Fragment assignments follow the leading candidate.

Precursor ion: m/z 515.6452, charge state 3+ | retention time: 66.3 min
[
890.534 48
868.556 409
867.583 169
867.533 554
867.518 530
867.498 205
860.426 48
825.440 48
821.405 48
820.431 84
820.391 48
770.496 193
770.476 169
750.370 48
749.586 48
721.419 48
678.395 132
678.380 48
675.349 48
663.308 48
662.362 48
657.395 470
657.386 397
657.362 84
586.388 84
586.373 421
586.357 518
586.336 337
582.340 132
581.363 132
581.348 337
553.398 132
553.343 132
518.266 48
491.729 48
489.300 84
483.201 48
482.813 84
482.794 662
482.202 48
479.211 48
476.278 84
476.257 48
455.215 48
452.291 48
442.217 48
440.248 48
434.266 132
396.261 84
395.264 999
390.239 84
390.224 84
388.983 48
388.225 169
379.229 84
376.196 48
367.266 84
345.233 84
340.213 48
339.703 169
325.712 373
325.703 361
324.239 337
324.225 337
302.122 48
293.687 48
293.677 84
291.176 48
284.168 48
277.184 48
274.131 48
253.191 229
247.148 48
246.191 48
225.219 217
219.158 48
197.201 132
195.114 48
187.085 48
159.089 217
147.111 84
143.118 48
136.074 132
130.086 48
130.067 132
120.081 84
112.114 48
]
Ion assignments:
147.111: y(1)
390.239: y(4)
489.300: y(5)
586.357: y(6)
293.677: y(6)^2
657.395: y(7)
770.476: y(8)
867.533: y(9)
434.266: y(9)^2
482.794: y(10)^2
253.191: b(2)
324.225: b(3)
395.264: b(4)
581.348: b(5)
678.395: b(6)
130.086: y(1)-17
112.114: a(1)
367.266: a(4)
553.343: a(5)
379.229: int PPIA
440.248: int PVSGV
476.278: int PPIAP
159.089: Imm-W
396.261: b(4) iso1
Rank 1: (+26.02)-ILAAWPPIAPVSGVK
Certainty: high, 85%
PTMs: an acetaldehyde adduct on the N-terminus
Monoisotopic mass: 1543.9126 Da
Observed mass: 1543.914 Da

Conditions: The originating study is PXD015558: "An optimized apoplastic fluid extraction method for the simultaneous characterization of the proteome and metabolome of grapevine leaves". In terms of species, the sample is from Vitis vinifera. The study optimises a vacuum-infiltration-centrifugation method to extract apoplastic fluid from grapevine leaves for simultaneous proteome and metabolome profiling. Two cultivars, Trincadeira and Regent, were sampled from clonal plants. Proteins were fractionated by 1D gel and digested in-gel. Sample details: material: leaf apoplastic fluid; extract: apoplastic proteins, methanol/ammonium acetate precipitated, in-gel trypsin digest. Enzyme used for proteolysis: trypsin. Spectrometer: TripleTOF 6600.